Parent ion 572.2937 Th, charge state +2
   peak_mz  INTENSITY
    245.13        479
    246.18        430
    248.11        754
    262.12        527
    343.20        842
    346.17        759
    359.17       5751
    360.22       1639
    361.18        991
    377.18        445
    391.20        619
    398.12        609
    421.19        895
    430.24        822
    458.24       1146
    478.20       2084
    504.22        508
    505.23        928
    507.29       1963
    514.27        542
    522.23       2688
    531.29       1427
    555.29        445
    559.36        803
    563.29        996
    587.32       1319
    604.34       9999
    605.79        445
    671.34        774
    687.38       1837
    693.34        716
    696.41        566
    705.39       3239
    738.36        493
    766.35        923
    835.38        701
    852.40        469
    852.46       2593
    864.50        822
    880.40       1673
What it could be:
1. QYFTPFNVK	almost certain
Calculated monoisotopic mass: 1142.5760 Da
Matched intensity: 72%
Backbone bonds with an ion: 6 of 8
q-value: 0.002
Precursor neutral mass: 1142.573 Da
Residues the ladder does not order: Q1-Y2, V8-K9
Ions assigned:
246.18 y2
360.22 y3
507.29 y4
604.34 y5
705.39 y6
852.46 y7
343.20 y3-NH3
587.32 y5-NH3
687.38 y6-H2O
421.19 b3-H2O
522.23 b4-H2O
766.35 b6-H2O
880.40 b7-H2O
563.29 precursor-H2O++
262.12 internal FN
346.17 internal FTP
359.17 internal PFN
361.18 internal FNV
458.24 internal PFNV

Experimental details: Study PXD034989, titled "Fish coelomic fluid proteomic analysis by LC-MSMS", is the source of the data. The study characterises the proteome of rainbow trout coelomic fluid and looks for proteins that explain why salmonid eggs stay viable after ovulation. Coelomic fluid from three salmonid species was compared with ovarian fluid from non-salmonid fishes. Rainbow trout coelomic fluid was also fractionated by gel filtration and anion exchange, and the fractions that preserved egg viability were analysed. Proteolytic enzyme: trypsin. MS instrument: timsTOF Pro.